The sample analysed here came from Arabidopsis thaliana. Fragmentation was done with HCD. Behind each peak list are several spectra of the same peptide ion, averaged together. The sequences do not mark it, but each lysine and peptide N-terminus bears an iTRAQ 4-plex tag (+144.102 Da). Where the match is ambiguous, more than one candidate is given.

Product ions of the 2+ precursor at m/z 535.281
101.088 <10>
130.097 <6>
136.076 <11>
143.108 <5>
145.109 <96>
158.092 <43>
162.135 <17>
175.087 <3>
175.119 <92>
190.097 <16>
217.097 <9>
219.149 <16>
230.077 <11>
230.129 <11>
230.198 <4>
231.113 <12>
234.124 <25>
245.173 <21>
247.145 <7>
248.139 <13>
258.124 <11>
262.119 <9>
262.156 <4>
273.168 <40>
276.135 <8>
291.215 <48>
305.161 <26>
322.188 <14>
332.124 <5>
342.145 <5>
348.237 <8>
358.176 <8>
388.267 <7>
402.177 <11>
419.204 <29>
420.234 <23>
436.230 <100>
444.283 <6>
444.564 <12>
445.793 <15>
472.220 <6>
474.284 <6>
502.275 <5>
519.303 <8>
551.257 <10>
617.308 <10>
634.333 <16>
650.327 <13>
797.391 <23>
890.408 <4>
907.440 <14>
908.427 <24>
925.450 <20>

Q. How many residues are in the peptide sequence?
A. It has 7 residues.

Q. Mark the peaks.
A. {"y1": 175.119, "y2": 322.188, "y3": 436.230, "y4": 551.257, "y4^2+": 276.135, "y5": 650.327, "y6": 797.391, "b1": 273.168, "b2": 420.234, "b3": 519.303, "b4": 634.333, "y1-NH3": 158.092, "y2-NH3": 305.161, "y3-NH3": 419.204, "b3-NH3": 502.275, "b4-NH3": 617.308, "a1": 245.173, "int(FV-CO)": 219.149, "int(DN)": 230.077, "int(NF-CO)": 234.124, "int(FV)": 247.145, "int(NF)": 262.119, "tag ion": 145.109}

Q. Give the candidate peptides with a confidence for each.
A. QFVDNFR
Posterior probability: 99%
Other contenders: none

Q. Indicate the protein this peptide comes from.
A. Protochlorophyllide reductase A, chloroplastic (PORA, Q42536), residues 159 to 165 (other genes whose proteins hold it: 1).

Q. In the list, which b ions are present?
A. b1, b2, b3 and b4.